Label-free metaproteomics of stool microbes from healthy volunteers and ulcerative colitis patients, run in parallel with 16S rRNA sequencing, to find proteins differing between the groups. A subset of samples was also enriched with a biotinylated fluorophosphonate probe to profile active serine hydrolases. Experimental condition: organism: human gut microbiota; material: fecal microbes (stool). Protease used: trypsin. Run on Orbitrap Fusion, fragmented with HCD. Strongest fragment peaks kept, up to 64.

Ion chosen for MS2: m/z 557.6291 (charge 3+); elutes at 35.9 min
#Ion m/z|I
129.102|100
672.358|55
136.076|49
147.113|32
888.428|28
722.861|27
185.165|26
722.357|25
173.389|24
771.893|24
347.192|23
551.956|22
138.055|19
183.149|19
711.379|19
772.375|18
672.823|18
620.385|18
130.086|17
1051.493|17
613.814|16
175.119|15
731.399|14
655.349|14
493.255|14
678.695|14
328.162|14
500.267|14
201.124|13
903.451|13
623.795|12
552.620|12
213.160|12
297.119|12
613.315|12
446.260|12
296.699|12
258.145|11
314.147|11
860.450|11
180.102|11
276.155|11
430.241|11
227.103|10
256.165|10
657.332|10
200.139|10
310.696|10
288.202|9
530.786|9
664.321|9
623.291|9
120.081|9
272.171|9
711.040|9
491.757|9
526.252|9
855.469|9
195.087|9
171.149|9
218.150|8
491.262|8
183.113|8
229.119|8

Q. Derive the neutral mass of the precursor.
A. 1669.865 Da, found by subtracting 1.00728 from the m/z and multiplying the difference by 3.

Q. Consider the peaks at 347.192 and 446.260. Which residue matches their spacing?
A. Delta = 99.068; match: valine (V) (residue mass 99.068).

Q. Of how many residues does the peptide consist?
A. Residue count: 15.

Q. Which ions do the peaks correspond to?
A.
m/z 129.102: y1-H2O
m/z 130.086: y1-NH3
m/z 136.076: immonium Y
m/z 147.113: y1
m/z 195.087: internal GH
m/z 201.124: internal EV-CO
m/z 227.103: internal PE
m/z 229.119: internal EV
m/z 256.165: internal VVG
m/z 258.145: y2-H2O
m/z 276.155: y2
m/z 310.696: b6(2+)
m/z 347.192: y3
m/z 446.260: y4
m/z 491.262: b9-H2O(2+)
m/z 491.757: b9-NH3(2+)
m/z 500.267: b9(2+)
m/z 526.252: y9(2+)
m/z 551.956: precursor-NH3(3+)
m/z 613.315: b11(2+)
m/z 613.814: b11(2+)+i
m/z 620.385: b6
m/z 623.291: y11(2+)
m/z 623.795: y11(2+)+i
m/z 672.358: y6
m/z 672.823: y12(2+)
m/z 722.357: y13(2+)
m/z 722.861: y13(2+)+i
m/z 771.893: y14(2+)
m/z 888.428: y8
m/z 1051.493: y9

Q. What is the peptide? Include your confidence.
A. KVVVGHYTDPEVAEK
Reliability: 99%

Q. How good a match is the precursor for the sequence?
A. The calculated value is m/z 557.6298, and the resulting error is -1.2 ppm.